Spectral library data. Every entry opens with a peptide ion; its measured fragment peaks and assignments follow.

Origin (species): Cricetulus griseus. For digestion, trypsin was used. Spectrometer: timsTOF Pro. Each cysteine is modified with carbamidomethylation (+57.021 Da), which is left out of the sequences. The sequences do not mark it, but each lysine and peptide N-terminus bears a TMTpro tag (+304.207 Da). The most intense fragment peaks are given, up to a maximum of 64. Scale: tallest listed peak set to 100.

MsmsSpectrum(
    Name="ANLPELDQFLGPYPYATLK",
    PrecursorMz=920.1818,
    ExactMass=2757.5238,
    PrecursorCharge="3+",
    peak_list=[(110.076, 6), (119.066, 8), (136.076, 33, "immonium Y"), (155.082, 18), (159.088, 10), (166.066, 4), (181.090, 5), (183.088, 11), (227.104, 7), (229.120, 6), (231.113, 7), (233.133, 15), (239.117, 23), (253.232, 94), (255.153, 88), (257.254, 76), (261.270, 100), (265.282, 87), (333.158, 5), (345.270, 9), (359.193, 6), (376.257, 6, "b1"), (399.241, 5), (433.226, 4), (450.317, 6), (455.228, 6), (472.262, 7), (490.286, 7, "b2"), (529.295, 10), (564.408, 12, "y2"), (583.269, 8, "int(PELDQ)"), (603.377, 69, "b3"), (621.308, 11), (629.379, 9), (630.349, 21), (665.451, 27, "y3"), (688.421, 7), (697.961, 5), (736.487, 21, "y4"), (752.924, 5), (805.450, 5), (829.470, 26, "b5"), (847.457, 5), (899.552, 6, "y5"), (981.527, 6), (996.601, 59, "y6"), (1001.614, 9), (1023.822, 5), (1057.584, 13, "b7"), (1111.642, 6), (1129.631, 9), (1185.634, 12, "b8"), (1315.679, 7, "b9-17"), (1332.710, 38, "b9"), (1339.688, 5), (1552.855, 6), (1700.016, 5), (1837.119, 9), (1840.999, 15), (1842.635, 10), (1845.679, 7), (1884.116, 6), (2156.119, 7), (2469.403, 6)]
)
Probability: 99%

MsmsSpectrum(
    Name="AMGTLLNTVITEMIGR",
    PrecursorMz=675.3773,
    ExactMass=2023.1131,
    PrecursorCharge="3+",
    peak_list=[(159.083, 10), (169.136, 8), (173.121, 13), (175.119, 15, "y1"), (183.113, 9), (198.090, 15), (203.103, 11, "int(TE-28)"), (212.107, 6), (215.114, 8, "y2-17"), (223.170, 9), (231.099, 22, "int(TE)"), (233.097, 5), (239.153, 10), (251.249, 62), (255.248, 66), (257.255, 83), (261.271, 68), (263.277, 75), (267.293, 78), (279.134, 10), (281.152, 9), (305.213, 13, "intact tag"), (315.167, 16, "int(NTV)"), (341.171, 12), (343.211, 14), (369.180, 11), (373.280, 7), (375.202, 10), (376.253, 10, "b1"), (393.252, 20), (433.268, 13), (451.325, 5), (455.254, 5), (475.221, 5, "int(ITEM)"), (476.260, 14, "y4"), (507.300, 6), (524.287, 6), (564.313, 32, "b3"), (605.306, 15, "y5"), (618.350, 9), (621.334, 5), (637.365, 20, "a4"), (647.348, 33, "b4-18"), (651.437, 6), (664.353, 6), (665.359, 100, "b4"), (694.412, 6), (706.352, 59, "y6"), (731.426, 5), (750.448, 14, "a5"), (760.435, 7, "b5-18"), (777.458, 4), (778.443, 82, "b5"), (795.465, 11), (819.438, 82, "y7"), (830.501, 5), (891.526, 20, "b6"), (918.508, 34, "y8"), (1015.627, 10), (1019.548, 13, "y9"), (1116.582, 9, "y10-17"), (1133.595, 15, "y10"), (1161.668, 7), (1228.712, 5)]
)
Probability: 99%

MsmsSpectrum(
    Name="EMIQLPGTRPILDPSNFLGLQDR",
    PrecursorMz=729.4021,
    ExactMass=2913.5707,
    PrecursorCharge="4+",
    peak_list=[(116.064, 4), (120.081, 40, "immonium F"), (136.067, 10), (154.151, 4), (155.083, 6), (158.079, 8), (175.121, 23, "y1"), (181.064, 5), (183.150, 6), (185.097, 4), (187.101, 7), (205.098, 5), (223.170, 6), (229.123, 4), (251.203, 73), (253.242, 69), (257.257, 79), (259.262, 100), (261.268, 72), (263.278, 68), (267.292, 63), (285.230, 6), (313.188, 14), (317.171, 12), (333.058, 5), (353.177, 7), (418.205, 5, "y3"), (425.749, 5), (433.177, 8), (434.256, 11, "b1"), (451.318, 5), (531.291, 5, "y4"), (565.295, 10, "b2"), (588.306, 28, "y5"), (678.381, 16, "b3"), (701.394, 30, "y6"), (707.446, 5), (778.447, 12, "a4"), (787.462, 4), (806.434, 10, "b4"), (848.459, 5, "y7"), (850.478, 13), (884.998, 17, "b13^2+"), (886.991, 4), (947.518, 4), (1016.580, 6, "b6"), (1047.060, 5), (1147.598, 5), (1165.620, 4), (1177.609, 7), (1329.733, 6), (1330.736, 8, "b9"), (1607.935, 4), (1653.967, 4, "b12"), (1754.935, 4), (1769.993, 39), (1926.048, 5), (1951.039, 10), (1978.080, 5, "y18-18"), (1996.055, 39, "y18"), (2027.117, 12), (2067.127, 17, "b16"), (2187.252, 39), (2796.471, 6)]
)
Probability: 99%